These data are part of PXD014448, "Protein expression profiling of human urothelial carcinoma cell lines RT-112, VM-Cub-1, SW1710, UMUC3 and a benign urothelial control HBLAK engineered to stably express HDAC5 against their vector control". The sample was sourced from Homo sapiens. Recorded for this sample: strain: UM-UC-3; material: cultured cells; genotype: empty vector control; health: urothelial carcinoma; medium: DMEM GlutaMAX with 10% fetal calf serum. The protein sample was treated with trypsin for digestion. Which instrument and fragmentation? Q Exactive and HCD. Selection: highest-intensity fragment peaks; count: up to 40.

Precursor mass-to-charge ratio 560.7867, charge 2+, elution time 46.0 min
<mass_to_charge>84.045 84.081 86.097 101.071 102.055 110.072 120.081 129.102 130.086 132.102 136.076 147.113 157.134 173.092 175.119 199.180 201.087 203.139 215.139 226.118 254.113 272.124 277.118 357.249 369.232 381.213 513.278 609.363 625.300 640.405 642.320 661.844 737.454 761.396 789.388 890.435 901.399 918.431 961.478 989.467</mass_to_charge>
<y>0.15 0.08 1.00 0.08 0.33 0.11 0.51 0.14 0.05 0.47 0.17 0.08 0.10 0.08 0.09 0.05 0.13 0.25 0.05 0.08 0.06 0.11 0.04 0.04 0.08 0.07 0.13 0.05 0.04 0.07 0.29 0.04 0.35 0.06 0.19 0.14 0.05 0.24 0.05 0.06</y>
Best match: QRIDEFEAL
Probability correct: 99%
Formula: C49H77N13O17; Calculated monoisotopic mass: 1119.5560 Da; Precursor error: +2.5 ppm; Intensity explained: 66%; Bonds covered: 5 of 8; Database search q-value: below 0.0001; From protein: Ezrin (EZR, P15311); Residues: 578-586; Measured neutral mass: 1119.559 Da; Order taken from the database: Q1-D4
Assignments: 84.045: Imm-E-18, 86.097: Imm-L/I, 101.071: a1, 102.055: Imm-E, 120.081: Imm-F, 132.102: y1, 203.139: y2, 277.118: int EF, 513.278: b4, 642.320: b5, 761.396: a6, 789.388: b6, 890.435: a7, 901.399: b7-17, 918.431: b7, 961.478: a8, 989.467: b8
Likely co-fragmented peptide: EAALPPVSPLK (2+), giving 147.113: y1, 201.087: b2, 272.124: b3, 357.249: y3, 640.405: y6, 737.454: y7